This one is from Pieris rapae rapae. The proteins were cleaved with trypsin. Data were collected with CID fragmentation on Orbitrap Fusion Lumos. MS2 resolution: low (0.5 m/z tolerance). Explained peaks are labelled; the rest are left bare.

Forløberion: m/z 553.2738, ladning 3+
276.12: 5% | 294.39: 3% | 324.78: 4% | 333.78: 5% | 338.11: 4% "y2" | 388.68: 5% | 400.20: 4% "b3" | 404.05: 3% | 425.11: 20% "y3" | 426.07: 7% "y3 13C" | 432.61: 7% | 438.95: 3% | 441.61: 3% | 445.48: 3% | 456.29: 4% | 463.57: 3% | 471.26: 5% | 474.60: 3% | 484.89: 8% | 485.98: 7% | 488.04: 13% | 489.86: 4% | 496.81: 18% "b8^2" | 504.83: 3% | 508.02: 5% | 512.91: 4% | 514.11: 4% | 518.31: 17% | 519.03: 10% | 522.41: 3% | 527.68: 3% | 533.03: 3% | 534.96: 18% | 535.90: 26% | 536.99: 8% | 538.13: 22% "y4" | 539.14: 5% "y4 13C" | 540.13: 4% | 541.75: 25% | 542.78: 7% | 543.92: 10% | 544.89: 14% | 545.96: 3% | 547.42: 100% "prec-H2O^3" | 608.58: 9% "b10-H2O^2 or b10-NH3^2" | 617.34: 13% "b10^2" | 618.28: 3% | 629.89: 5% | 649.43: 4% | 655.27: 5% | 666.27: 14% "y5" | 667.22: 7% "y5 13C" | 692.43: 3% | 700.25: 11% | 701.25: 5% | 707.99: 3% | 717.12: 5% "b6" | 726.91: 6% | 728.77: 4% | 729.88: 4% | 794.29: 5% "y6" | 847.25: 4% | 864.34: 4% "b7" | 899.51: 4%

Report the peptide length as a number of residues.
Residue count: 13.

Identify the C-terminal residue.
Residue: arginine (R).

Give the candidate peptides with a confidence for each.
QDRPGYFQQLSYR
Conf.: 99%

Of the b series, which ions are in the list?
b3, b6, b7, b8 and b10.